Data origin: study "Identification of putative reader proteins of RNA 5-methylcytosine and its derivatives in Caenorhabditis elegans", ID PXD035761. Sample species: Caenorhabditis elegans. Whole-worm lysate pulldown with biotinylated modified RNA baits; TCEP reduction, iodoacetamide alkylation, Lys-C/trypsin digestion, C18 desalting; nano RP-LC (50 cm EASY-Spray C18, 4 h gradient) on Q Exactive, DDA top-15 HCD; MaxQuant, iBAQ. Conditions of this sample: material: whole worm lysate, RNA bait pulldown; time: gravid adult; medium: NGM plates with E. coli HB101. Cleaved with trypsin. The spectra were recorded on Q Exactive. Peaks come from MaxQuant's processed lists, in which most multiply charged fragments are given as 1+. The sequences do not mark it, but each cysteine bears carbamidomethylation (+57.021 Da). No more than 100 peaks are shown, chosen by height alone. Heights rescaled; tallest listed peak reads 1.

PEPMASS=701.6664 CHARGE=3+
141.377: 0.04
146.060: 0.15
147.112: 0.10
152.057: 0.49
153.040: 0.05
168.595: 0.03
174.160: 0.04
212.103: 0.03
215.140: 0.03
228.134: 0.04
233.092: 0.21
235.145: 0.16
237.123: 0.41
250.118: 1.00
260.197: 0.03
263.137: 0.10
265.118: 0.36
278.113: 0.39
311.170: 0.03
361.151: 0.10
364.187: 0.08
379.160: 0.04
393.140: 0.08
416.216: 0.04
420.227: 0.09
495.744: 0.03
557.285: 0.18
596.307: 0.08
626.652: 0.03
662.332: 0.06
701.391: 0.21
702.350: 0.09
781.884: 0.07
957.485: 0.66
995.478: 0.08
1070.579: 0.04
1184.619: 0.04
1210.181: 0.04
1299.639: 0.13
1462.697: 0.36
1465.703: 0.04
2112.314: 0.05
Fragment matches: 250.118 is a2, 957.485 is y8, 237.123 is internal YT-CO, 278.113 is b2, 265.118 is internal YT, 1462.697 is y12, 557.285 is y4, 235.145 is internal YV-CO, 1299.639 is y11, 361.151 is b3-H2O, 147.112 is y1, 263.137 is internal YV, 420.227 is y3, 364.187 is internal TYV, 393.140 is internal YDN, 1184.619 is y10, 228.134 is internal NL, 1070.579 is y9, 379.160 is b3, 260.197 is y2
Rank 1: NYTYVYDNLGTELHCLK (prob. 99%)
Chemical formula: C94H139N23O30S
Calculated monoisotopic mass: 2101.9779 Da
Error: -0.2 ppm
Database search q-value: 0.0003
Taxon: Caenorhabditis elegans
Neutral mass: 2101.977 Da
Residues the ladder does not order: N1-Y2, Y4-V5, G10-L13